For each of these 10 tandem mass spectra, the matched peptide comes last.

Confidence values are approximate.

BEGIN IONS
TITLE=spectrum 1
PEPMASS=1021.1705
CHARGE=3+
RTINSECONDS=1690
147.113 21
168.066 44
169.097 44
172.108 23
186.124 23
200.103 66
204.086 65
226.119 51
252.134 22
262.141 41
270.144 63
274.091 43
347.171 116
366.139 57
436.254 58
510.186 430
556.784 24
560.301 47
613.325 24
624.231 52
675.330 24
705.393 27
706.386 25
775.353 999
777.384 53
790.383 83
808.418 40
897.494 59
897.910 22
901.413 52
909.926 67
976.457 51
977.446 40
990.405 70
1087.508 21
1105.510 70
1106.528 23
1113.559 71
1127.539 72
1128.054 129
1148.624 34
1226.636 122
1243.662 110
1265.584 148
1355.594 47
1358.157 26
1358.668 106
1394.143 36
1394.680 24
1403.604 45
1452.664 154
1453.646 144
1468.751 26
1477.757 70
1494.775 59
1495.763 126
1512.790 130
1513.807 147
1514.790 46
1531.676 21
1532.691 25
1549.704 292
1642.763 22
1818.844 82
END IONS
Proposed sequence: QAFPNIHPPQIPATPPSYESVDDINADK
Confidence: 99%
Taxon: Homo sapiens
Annotation:
775.353	y14^2
1549.704	y14
1452.664	y13
1512.790	b14
1128.054	b21-NH3^2
1495.763	b14-NH3
1226.636	b11-NH3
347.171	b3
1243.662	b11
1818.844	y17
1127.539	y21^2
1113.559	b10-NH3
1105.510	y10
909.926	y17^2
200.103	b2
270.144	internal-PAT
1494.775	b14-H2O
436.254	internal-PPQI
901.413	y17-NH3^2
976.457	y9
226.119	internal-PQ
560.301	y5
1355.594	y12
169.097	internal-PA
262.141	y2
808.418	b7
1358.157	y25^2
1532.691	y14-NH3
706.386	b13^2
556.784	b10-H2O^2
675.330	y6
613.325	b11-H2O^2
172.108	a2
252.134	internal-PAT-H2O
147.113	y1
1531.676	y14-H2O
1087.508	y10-H2O

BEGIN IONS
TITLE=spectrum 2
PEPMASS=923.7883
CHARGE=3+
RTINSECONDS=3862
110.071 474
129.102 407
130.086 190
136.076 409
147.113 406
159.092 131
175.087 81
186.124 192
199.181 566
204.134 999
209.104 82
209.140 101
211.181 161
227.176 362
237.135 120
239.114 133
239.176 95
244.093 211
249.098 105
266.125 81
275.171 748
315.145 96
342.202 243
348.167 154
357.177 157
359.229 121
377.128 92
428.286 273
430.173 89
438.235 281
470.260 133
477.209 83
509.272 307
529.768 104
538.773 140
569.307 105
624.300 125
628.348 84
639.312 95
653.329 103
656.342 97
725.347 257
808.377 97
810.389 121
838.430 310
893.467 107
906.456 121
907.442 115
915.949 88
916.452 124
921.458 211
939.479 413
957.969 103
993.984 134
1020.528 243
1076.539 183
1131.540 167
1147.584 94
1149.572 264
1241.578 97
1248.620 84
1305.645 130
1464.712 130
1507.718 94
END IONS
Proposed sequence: ILDQWQHVELSDGTAHTITDAYAGK
Confidence: 99%
Taxon: Homo sapiens
Annotation:
204.134	y2
275.171	y3
199.181	a2
110.071	imm H
939.479	y9
136.076	imm Y
129.102	y1-H2O
147.113	y1
227.176	b2
838.430	y8
509.272	y5
438.235	y4
1149.572	b9
725.347	y7
342.202	b3
1020.528	b8
244.093	internal-DQ
921.458	b7
186.124	y2-H2O
130.086	y1-NH3
1076.539	y10
357.177	internal-LDQ
538.773	y10^2
239.114	internal-HT
470.260	b4
159.092	imm W
1464.712	b12
1305.645	y13
624.300	y6
916.452	b16^2 iso1
237.135	internal-HV
893.467	a7
529.768	y10-H2O^2
653.329	y13^2
209.140	internal-HV-CO
656.342	b5
315.145	internal-QW
639.312	b5-NH3
1147.584	y11
430.173	internal-DQW
915.949	b16^2
1248.620	y12
628.348	a5
209.104	internal-AH
266.125	internal-QH

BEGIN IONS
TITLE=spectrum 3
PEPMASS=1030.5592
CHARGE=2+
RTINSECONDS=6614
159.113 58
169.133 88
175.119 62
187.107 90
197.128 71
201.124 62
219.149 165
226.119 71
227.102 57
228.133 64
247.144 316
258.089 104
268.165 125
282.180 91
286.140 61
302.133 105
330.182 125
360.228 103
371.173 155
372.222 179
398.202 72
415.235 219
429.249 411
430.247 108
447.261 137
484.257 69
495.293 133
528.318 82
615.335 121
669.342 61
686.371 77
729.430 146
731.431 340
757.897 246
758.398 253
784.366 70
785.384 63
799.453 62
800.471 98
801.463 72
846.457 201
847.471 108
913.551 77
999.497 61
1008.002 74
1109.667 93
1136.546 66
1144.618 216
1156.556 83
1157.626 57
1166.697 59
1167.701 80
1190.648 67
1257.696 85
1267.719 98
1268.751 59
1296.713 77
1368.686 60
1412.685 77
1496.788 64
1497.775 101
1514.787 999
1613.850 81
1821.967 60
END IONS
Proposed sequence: VFLSVPC[Carbamidomethyl]ILGQN[Deamidated]GISDLVK
Confidence: 90%
Taxon: Homo sapiens
Annotation:
1514.787	y14
429.249	b4-H2O
731.431	y7
247.144	b2
758.398	y14^2 iso1
757.897	y14^2
1144.618	y11
846.457	y8
219.149	a2
371.173	internal-PC[Carbamidomethyl]I
447.261	b4
258.089	internal-PC[Carbamidomethyl]
360.228	b3
1497.775	y14-NH3
187.107	internal-SV
169.133	internal-VP-CO
1257.696	y12
528.318	b5-H2O
1613.850	y15
197.128	internal-VP
484.257	internal-PC[Carbamidomethyl]IL
1496.788	y14-H2O
201.124	internal-LS
669.342	internal-PC[Carbamidomethyl]ILGQ
286.140	internal-N[Deamidated]GI
1368.686	b13-H2O
159.113	internal-SV-CO
Likely co-fragmented peptide: SGGPVVVLVQLEREEEVTGPVIAPLFPQK, charge 3, m/z 1029.91; its peaks: y3 372.222, b5 398.202, y6 729.430, y7 800.471, y8 913.551, y10 1109.667, y11 1166.697

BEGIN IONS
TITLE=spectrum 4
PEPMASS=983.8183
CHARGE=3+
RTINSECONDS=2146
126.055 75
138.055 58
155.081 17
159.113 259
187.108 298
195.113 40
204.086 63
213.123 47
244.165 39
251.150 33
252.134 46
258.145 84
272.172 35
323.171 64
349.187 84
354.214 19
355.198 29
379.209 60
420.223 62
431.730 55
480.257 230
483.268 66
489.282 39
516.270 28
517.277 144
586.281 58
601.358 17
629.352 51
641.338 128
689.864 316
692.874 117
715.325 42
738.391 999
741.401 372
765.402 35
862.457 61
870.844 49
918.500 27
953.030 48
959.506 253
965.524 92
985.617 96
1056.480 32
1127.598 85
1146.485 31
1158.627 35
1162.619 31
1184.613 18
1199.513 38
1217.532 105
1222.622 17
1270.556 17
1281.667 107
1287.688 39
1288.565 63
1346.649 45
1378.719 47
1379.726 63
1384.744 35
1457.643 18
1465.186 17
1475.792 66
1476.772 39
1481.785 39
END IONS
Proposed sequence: SVAPSSTNVESSAEGAPPPGPAPPPATSHPR
Confidence: 90%
Taxon: Homo sapiens
Annotation:
738.391	y15^2
689.864	y14^2
187.108	b2
159.113	a2
959.506	y9
480.257	y9^2
517.277	internal-PPPGPA
641.338	y13^2
1281.667	y13
1127.598	y11
258.145	b3
349.187	internal-PPPG
323.171	internal-GAPP
1379.726	y14 iso1
420.223	internal-PPGPA
862.457	y8
586.281	internal-PSSTNV
431.730	y8^2
1378.719	y14
252.134	internal-PPG
1346.649	y28^2
195.113	internal-PP
272.172	y2
765.402	y7
355.198	b4
1184.613	y12
1457.643	b16-NH3
155.081	internal-PG

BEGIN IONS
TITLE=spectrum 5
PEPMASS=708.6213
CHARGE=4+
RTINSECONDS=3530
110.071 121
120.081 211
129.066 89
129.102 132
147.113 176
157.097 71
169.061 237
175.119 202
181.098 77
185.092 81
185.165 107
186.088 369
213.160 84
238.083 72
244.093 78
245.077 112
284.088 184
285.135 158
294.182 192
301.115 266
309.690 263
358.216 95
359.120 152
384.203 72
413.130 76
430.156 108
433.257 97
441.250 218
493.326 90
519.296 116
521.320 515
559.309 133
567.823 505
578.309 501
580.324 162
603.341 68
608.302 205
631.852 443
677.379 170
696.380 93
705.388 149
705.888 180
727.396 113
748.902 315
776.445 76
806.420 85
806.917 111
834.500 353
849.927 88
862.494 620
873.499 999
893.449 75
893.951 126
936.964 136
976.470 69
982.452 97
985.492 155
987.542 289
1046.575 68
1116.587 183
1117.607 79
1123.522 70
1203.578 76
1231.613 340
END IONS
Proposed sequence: RPGPLPPFPSSSDSFGAPPQVPSRPTR
Confidence: 99%
Taxon: Homo sapiens
Annotation:
862.494	b8
521.320	b5
567.823	y10^2
631.852	y12^2
834.500	a8
748.902	y14^2
309.690	b6^2
120.081	imm F
175.119	y1
1116.587	b11-NH3
705.888	y13^2 iso1
985.492	y19^2
705.388	y13^2
936.964	y18^2
559.309	y10-NH3^2
893.951	y17^2 iso1
519.296	y9^2
806.917	y15^2 iso1
358.216	b7^2
696.380	y6-NH3
493.326	a5
849.927	y16^2
806.420	y15^2
1117.607	y10-NH3
893.449	y17^2
1046.575	b10
603.341	y11^2

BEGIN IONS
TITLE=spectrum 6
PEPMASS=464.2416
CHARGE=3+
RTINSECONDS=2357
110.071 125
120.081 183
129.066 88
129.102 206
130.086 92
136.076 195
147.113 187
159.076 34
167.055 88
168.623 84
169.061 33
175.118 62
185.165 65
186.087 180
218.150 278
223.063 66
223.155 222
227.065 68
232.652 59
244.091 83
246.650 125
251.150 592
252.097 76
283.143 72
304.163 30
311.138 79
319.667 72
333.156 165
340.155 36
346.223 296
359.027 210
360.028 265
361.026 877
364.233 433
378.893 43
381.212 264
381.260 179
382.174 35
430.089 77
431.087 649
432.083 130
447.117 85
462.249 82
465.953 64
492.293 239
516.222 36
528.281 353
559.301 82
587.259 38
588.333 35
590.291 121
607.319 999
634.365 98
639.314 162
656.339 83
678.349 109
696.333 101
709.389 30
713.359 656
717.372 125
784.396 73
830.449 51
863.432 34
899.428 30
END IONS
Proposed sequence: HLIQDAGQFYAK
Confidence: 99%
Taxon: Homo sapiens
Annotation:
607.319	b5
713.359	y6
251.150	b2
364.233	b3
528.281	y4
346.223	b3-H2O
218.150	y2
381.212	y3
492.293	b4
223.155	a2
129.102	y1-H2O
136.076	imm Y
147.113	y1
120.081	imm F
186.087	internal-GQ
333.156	internal-GQF
639.314	y5-NH3
110.071	imm H
246.650	b4^2
717.372	b7-H2O
590.291	b5-NH3
678.349	b6
696.333	y6-NH3
130.086	y1-NH3
129.066	internal-AG
244.091	internal-QD
656.339	y5
311.138	internal-FY
784.396	y7
283.143	internal-FY-CO
382.174	internal-FYA
863.432	b8
304.163	b5^2
899.428	y8

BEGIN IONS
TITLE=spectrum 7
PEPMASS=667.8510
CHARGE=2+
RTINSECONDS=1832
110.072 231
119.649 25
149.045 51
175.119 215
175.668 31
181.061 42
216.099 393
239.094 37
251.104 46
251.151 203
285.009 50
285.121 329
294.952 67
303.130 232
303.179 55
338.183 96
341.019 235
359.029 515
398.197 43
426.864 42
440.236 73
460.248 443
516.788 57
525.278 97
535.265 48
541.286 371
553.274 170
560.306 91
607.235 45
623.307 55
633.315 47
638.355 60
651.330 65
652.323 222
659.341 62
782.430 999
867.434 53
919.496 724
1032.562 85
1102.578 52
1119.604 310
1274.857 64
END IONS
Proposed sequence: SQSLHLQTHQR
Confidence: 99%
Taxon: Homo sapiens
Annotation:
782.430	y6
919.496	y7
460.248	y7^2
216.099	b2
541.286	y4
285.121	b3-H2O
1119.604	y9
303.130	b3
110.072	imm H
652.323	y5-NH3
175.119	y1
251.151	internal-LH
553.274	b5
525.278	a5
338.183	internal-SLH
560.306	y9^2
440.236	y3
651.330	y5-H2O
659.341	precursor-NH3^2
516.788	y8^2
303.179	y2
1102.578	y9-NH3
535.265	b5-H2O

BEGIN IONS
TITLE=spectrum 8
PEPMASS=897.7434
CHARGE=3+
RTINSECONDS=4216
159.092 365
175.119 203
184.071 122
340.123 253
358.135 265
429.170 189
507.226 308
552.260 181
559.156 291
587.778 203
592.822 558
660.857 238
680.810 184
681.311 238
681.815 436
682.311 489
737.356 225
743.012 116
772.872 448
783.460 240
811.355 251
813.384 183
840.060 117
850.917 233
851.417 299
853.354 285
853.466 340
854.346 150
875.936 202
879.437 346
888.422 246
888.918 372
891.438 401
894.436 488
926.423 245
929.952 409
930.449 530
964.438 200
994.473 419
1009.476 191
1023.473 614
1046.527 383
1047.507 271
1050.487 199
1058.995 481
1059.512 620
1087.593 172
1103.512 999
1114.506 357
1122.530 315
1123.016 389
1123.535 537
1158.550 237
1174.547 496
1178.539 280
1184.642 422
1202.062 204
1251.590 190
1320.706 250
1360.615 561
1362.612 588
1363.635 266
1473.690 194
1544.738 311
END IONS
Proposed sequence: [Carbamyl]-TGSSAQEEASGVALGEAPDHSYESLR
Confidence: 99%
Taxon: Homo sapiens
Annotation:
1103.512	y9
1360.615	y12
930.449	y18^2 iso1
1174.547	y10
894.436	y17^2
1058.995	y20^2
772.872	y14^2
994.473	y19^2
929.952	y18^2
891.438	y7
1123.016	y21^2
1114.506	y21-NH3^2
1544.738	y14
851.417	y16^2 iso1
358.135	b4-H2O
340.123	internal-DHS
681.311	y12^2 iso1
1158.550	y22^2
850.917	y16^2
737.356	y13^2
1202.062	y23^2
175.119	y1
587.778	y10^2
1050.487	y20-NH3^2
1473.690	y13
429.170	b5-H2O
680.810	y12^2
552.260	y9^2
184.071	b2-H2O

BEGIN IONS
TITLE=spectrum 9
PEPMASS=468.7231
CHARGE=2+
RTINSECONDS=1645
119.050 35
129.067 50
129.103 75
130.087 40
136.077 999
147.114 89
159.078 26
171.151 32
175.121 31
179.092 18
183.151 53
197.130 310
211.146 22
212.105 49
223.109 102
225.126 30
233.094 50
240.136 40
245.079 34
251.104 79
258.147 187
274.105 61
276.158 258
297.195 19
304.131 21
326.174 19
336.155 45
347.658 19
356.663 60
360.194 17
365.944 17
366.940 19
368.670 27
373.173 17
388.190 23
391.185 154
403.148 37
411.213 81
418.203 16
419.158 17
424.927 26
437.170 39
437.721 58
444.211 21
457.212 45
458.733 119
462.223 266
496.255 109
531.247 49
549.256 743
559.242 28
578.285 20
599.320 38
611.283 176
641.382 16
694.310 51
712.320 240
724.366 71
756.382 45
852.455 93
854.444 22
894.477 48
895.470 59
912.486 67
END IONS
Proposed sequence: [Gln->pyro-Glu]-QIYSADEK
Confidence: 99%
Annotation:
136.077	imm Y
549.256	y5
197.130	a2
462.223	y4
276.158	y2
712.320	y6
258.147	y2-H2O
391.185	y3
223.109	internal-YS-CO
147.114	y1
251.104	internal-YS
129.103	y1-H2O
274.105	internal-SAD
356.663	y6^2
694.310	y6-H2O
233.094	internal-YS-H2O
531.247	y5-H2O
457.212	b4-H2O
130.087	y1-NH3
437.170	internal-YSAD
403.148	internal-SADE
245.079	internal-DE
225.126	b2
159.078	internal-SA
388.190	b3
444.211	y4-H2O
347.658	y6-H2O^2
373.173	y3-H2O
360.194	a3

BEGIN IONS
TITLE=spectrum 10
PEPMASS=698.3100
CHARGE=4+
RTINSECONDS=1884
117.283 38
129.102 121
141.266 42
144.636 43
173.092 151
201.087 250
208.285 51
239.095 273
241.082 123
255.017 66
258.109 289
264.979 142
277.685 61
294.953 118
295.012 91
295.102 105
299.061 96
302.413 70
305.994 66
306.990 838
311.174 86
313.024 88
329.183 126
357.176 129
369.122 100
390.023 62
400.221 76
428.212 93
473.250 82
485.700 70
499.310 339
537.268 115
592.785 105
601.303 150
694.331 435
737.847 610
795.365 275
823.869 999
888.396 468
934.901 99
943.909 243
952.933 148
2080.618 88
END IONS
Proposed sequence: AEGVAAEEEQEGDSGEQETGATDARPR at M+1
Confidence: 90%
Taxon: Homo sapiens
Annotation:
823.869	y16^2
737.847	y14^2
888.396	y17^2
694.331	y13^2
499.310	y4
258.109	b3
795.365	y15^2
201.087	b2
943.909	y18-NH3^2
173.092	a2
601.303	y11^2
357.176	b4
329.183	a4
537.268	y10^2
592.785	y11-NH3^2
428.212	b5
400.221	a5

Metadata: This sample is of Homo sapiens origin. Which fragmentation method? HCD.